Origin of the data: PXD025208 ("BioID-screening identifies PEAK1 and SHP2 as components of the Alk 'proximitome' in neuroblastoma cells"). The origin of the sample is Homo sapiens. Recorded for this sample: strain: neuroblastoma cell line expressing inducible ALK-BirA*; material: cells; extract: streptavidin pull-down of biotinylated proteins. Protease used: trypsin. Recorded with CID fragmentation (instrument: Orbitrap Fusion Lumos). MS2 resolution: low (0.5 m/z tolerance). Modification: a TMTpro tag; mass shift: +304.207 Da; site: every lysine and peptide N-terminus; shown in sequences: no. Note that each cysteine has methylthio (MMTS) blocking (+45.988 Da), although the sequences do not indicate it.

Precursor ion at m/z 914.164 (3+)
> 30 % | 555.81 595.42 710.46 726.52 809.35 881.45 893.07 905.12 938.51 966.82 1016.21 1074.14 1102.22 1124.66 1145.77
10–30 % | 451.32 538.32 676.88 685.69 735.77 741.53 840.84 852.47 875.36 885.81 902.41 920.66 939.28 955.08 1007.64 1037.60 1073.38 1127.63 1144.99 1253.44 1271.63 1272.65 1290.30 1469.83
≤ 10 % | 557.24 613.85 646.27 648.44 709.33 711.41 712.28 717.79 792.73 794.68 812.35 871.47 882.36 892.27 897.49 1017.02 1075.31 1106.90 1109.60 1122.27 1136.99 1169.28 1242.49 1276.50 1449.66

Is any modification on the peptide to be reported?
No modifications to list.

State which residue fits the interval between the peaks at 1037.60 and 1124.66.
The step is 87.06; serine (S) has residue mass 87.03 and matches it.

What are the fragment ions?
y1 = 451.32 | y2 = 538.32 | y3 = 595.42 | b9++ = 613.85 | b11-H2O++ or y10-H2O++ = 676.88 | y4 = 710.46 | y4 iso1 = 711.41 | b12-H2O++ = 726.52 | b12++ = 735.77 | b4 = 741.53 | y5 or b13++ = 809.35 | b14++ = 852.47 | b15-H2O++ = 893.07 | b15++ = 902.41 | y6 = 938.51 | b16++ = 966.82 | b17++ = 1016.21 | y7 = 1037.60 | b19++ = 1102.22 | y8 = 1124.66 | b20++ = 1145.77 | y20++ = 1169.28 | y9 = 1271.63 | y9 iso1 = 1272.65 | b12 = 1469.83

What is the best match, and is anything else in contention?
VHTVVASNNGSVFSVEVDGSK
Assignment confidence: 0.99

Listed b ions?
b4, b9, b12, b14, b15, b16, b17, b19 and b20.

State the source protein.
Propionyl-CoA carboxylase alpha chain, mitochondrial (PCCA, P05165), residues 569 to 589.

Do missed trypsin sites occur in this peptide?
Count: 0.